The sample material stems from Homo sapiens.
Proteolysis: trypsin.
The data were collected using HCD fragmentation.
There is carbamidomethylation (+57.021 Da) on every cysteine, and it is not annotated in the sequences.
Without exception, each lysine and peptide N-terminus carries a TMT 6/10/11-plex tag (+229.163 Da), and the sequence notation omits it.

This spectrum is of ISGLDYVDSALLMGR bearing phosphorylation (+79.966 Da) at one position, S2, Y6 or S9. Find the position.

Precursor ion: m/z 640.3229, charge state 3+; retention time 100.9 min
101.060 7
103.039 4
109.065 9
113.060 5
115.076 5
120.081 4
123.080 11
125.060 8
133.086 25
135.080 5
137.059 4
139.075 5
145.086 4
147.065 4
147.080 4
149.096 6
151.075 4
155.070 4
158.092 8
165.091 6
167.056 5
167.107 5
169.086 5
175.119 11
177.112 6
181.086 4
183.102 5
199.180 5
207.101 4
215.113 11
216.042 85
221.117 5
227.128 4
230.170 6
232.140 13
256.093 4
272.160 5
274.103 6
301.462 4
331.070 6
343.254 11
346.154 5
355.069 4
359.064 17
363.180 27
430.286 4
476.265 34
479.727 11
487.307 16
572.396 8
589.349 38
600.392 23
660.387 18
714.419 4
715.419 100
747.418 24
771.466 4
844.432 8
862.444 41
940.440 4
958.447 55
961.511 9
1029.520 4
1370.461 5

ISGLDY(+79.97)VDSALLMGR, modified at Y6. A fit to y7 at 747.418, y8 at 862.444 and b6 at 958.447 is obtained with Y6 and not with S9. Judged by b3 at 487.307, b4 at 600.392 and b5 at 715.419, the fit is to Y6 and not to S2.

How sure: 99%
Peak identities:
  175.119 y1
  232.140 y2
  363.180 y3
  476.265 y4
  589.349 y5
  660.387 y6
  747.418 y7
  862.444 y8
  961.511 y9
  343.254 b1
  430.286 b2
  487.307 b3
  600.392 b4
  715.419 b5
  958.447 b6
  158.092 y1-NH3
  215.113 y2-NH3
  346.154 y3-NH3
  844.432 y8-H2O
  940.440 b6-H2O
  572.396 a4
  256.093 internal DSA-H2O
  272.160 internal SAL
  274.103 internal DSA
  331.070 internal DY(+79.97)-CO
  359.064 internal DY(+79.97)
  216.042 immonium Y(ph)
  230.170 whole tag